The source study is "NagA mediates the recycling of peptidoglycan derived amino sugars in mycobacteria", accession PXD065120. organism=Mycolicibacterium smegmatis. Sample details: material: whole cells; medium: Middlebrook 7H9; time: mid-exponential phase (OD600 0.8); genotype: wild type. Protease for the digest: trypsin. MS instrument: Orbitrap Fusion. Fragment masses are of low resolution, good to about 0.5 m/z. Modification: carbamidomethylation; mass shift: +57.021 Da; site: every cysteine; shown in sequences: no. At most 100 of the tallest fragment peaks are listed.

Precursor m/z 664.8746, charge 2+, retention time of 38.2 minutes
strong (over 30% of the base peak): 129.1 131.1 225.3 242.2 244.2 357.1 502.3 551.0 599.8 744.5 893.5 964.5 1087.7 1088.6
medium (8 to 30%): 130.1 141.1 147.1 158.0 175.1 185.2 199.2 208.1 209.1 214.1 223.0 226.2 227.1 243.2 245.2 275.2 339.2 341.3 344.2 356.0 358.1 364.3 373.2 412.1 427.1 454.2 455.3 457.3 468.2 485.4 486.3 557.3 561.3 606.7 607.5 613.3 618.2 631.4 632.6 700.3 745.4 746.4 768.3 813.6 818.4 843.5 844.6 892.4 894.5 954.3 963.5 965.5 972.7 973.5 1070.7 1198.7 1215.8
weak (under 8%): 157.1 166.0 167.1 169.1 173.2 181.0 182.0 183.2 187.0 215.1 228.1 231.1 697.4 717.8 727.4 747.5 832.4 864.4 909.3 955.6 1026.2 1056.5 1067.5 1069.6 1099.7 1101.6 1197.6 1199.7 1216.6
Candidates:
1. IQDEVLENLKK, 99%
Mods: none
Molecular formula: C58H101N15O20
Theoretical neutral mass: 1327.7347 Da
Mass error: -0.1 ppm
Explained intensity: 40%
Bond coverage: 9 of 10
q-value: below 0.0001
Protein: KanY protein (MSMEI_6117, I7FUI2)
Position in protein: 131-141
Species: Mycolicibacterium smegmatis
Precursor neutral mass: 1327.735 Da
Order not fixed by the main ion series: N8-L9
What each peak is: 147.1: y1+, 275.2: y2+, 502.3: y4+, 631.4: y5+, 744.5: y6+, 843.5: y7+, 972.7: y8+, 1087.7: y9+, 1215.8: y10+, 242.2: b2+, 357.1: b3+, 486.3: b4+, 129.1: y1-H2O+, 727.4: y6-NH3+, 1069.6: y9-H2O+, 1197.6: y10-H2O+, 1198.7: y10-NH3+, 339.2: b3-H2O+, 468.2: b4-H2O+, 214.1: a2+, 557.3: a5+, 358.1: b3+ 13C, 745.4: y6+ 13C, 844.6: y7+ 13C, 973.5: y8+ 13C, 1088.6: y9+ 13C, 1199.7: y10-NH3+ 13C, 1216.6: y10+ 13C